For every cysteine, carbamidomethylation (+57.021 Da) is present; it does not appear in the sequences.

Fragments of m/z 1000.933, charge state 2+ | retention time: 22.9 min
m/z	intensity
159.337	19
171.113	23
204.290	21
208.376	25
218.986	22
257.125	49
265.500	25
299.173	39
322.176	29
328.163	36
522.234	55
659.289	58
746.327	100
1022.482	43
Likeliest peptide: VAQQYNCDYLSHGCTGK (probable)
Monoisotopic mass: 1999.8516 Da | Cleavages seen: 6 of 16 | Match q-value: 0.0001 | Neutral mass: 1999.851 Da
Fragment ions:
171.113 b2
257.125 internal-QQ
299.173 b3
328.163 internal-AQQ
522.234 y5
659.289 y6
746.327 y7
1022.482 y9

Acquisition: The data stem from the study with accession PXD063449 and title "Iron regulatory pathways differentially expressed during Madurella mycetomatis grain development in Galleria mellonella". organism=Madurella mycetomatis. The sample: strain: MM55; material: mycelia; treatment: iron limitation; time: 7 days; medium: iron-deplete yeast nitrogen base with glucose and glutamine, pH 6.5; extract: SDS lysate, FASP tryptic digest. For digestion, trypsin was used. Mass spectrometer: Q Exactive. Fragmentation method: HCD.